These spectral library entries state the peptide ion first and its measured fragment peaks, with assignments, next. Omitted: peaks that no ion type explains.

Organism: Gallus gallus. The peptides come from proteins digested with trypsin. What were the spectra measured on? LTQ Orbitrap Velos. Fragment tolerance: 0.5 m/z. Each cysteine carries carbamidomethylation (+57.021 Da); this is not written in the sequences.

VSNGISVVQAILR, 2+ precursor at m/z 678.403
288.31 60 [y2]
358.27 41 [b4]
401.36 50 [y3]
453.25 67 [b5-18]
454.24 97 [b5-17]
471.30 112 [b5]
472.39 144 [y4]
540.25 42 [b6-18]
585.44 72 [y11^2]
600.41 235 [y5]
601.37 66 [y5 13C]
639.35 91 [b7-18]
640.42 96 [b7-17]
699.55 447 [y6]
700.54 145 [y6 13C]
738.50 63 [b8-18]
739.58 80 [b8-17]
798.53 179 [y7]
799.59 78 [y7 13C]
884.47 57 [b9]
885.64 1000 [y8]
886.67 399 [y8 13C]
998.69 54 [y9]
1055.66 83 [y10]
1068.68 40 [b11]
Reliability: 99%

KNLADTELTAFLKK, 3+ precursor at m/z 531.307
275.27 26 [y2]
388.36 43 [y3]
410.73 138 [y7^2]
427.37 26 [b4]
535.33 85 [y4]
536.46 25 [y4 13C]
542.27 66 [b5]
583.44 31 [y10^2]
606.45 209 [y5]
607.51 93 [y5 13C]
619.15 147 [y11^2]
625.36 48 [b6-18]
643.47 40 [b6]
675.62 262 [y12^2]
707.52 335 [y6]
708.53 129 [y6 13C]
732.67 1000 [y13^2]
772.43 224 [b7]
773.44 79 [b7 13C]
820.59 88 [y7]
821.61 42 [y7 13C]
885.55 83 [b8]
886.62 28 [b8 13C]
Reliability: 99%

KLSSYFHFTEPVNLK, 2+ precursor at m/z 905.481
374.30 148 [y3]
570.38 804 [y5]
571.37 169 [y5 13C]
699.48 176 [y6]
726.45 203 [b6]
776.14 460 [b13^2 or y13-18^2]
785.07 630 [y13^2]
800.54 467 [y7]
801.55 177 [y7 13C]
832.67 485 [b14^2 or y14-18^2]
841.67 443 [y14^2]
947.56 713 [y8]
948.57 211 [y8 13C]
1010.56 426 [b8]
1011.63 278 [b8 13C]
1084.59 843 [y9]
1085.64 452 [y9 13C]
1111.74 179 [b9]
1222.70 211 [b10-18]
1223.67 184 [b10-18 13C]
1231.75 551 [y10]
1232.82 238 [y10 13C]
1240.68 1000 [b10]
1241.63 516 [b10 13C]
1394.83 201 [y11]
1436.68 322 [b12]
1437.78 205 [b12 13C]
Reliability: 99%